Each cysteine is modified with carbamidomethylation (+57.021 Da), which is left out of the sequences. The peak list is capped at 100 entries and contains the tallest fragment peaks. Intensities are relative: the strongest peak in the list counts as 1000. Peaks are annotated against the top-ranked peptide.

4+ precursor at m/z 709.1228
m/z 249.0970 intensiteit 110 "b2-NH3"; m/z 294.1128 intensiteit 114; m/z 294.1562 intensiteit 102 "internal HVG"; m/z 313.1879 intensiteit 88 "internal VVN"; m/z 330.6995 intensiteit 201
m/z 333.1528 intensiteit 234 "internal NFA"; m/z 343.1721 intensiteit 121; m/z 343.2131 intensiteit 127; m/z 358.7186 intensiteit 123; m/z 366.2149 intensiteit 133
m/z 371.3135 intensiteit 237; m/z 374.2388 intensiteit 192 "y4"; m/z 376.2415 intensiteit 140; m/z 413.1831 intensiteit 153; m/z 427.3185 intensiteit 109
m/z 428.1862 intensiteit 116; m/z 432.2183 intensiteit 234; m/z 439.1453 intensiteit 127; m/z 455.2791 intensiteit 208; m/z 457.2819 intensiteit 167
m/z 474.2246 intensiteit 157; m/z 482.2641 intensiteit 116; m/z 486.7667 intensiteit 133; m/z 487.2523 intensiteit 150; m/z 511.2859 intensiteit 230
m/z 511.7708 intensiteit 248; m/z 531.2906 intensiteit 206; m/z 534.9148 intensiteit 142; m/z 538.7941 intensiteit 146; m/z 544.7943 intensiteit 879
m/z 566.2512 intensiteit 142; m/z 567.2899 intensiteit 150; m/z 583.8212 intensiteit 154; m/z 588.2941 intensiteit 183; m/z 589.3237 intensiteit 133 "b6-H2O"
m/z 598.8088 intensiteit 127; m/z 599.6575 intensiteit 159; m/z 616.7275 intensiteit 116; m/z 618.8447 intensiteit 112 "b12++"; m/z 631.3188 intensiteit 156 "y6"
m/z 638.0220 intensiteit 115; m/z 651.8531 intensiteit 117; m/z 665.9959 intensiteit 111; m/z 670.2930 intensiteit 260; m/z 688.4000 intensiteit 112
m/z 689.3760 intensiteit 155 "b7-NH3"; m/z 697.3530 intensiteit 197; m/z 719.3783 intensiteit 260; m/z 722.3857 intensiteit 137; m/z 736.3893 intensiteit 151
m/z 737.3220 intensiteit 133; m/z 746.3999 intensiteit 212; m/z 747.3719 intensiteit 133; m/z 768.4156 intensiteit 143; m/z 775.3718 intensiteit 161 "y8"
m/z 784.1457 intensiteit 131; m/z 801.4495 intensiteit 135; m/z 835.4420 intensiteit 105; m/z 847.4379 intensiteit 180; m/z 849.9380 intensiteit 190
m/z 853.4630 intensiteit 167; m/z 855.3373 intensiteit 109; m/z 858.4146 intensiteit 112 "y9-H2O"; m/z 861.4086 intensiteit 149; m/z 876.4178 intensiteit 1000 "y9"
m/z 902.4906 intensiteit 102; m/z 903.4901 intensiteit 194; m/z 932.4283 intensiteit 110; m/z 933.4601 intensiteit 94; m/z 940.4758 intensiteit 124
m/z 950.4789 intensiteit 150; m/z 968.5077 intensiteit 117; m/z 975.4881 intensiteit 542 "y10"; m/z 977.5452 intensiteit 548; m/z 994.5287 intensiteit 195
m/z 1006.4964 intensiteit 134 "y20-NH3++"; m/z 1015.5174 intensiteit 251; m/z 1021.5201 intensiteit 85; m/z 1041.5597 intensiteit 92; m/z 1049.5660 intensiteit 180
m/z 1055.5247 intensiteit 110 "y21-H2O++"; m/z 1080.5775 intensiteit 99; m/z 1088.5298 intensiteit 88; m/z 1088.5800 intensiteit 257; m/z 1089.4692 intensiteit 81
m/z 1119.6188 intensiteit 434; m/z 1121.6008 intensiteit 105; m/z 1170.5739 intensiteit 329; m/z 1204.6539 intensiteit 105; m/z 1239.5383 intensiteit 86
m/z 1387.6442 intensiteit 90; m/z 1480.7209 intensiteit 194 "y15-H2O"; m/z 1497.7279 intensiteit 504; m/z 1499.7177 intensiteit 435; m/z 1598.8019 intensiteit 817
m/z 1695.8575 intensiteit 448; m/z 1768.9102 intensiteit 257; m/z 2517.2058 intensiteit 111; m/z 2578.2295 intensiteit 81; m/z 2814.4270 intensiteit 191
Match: QHVGKGVVNFAVVITDGHVTGSPCGGIK, probable
Modifications: only the fixed ones
Elemental formula: C124H201N37O37S
Calculated mass: 2832.4705 Da
Mass error: -3.0 ppm
Explained intensity: 18%
Bonds covered: 6 of 27
From protein: Collagen alpha-2(VI) chain (Col6a2, Q02788)
Protein positions: 162-189
Organism: Mus musculus
Observed mass: 2832.462 Da
Order not fixed by the main ion series: Q1-V12, V13-H18, G21-S22, P23-C24, G25-K28

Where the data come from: The biological source of the sample is Mus musculus. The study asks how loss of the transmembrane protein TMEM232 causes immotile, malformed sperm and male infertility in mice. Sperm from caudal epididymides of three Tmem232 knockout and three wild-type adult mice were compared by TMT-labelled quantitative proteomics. Conditions of this sample: material: sperm from caudal epididymis; time: 8 weeks old; multiplexed genotypes: Tmem232 knockout and wild type. The proteins had been digested by trypsin. Instrument | timsTOF Pro. Note that fragments of known charge are reported as if singly charged.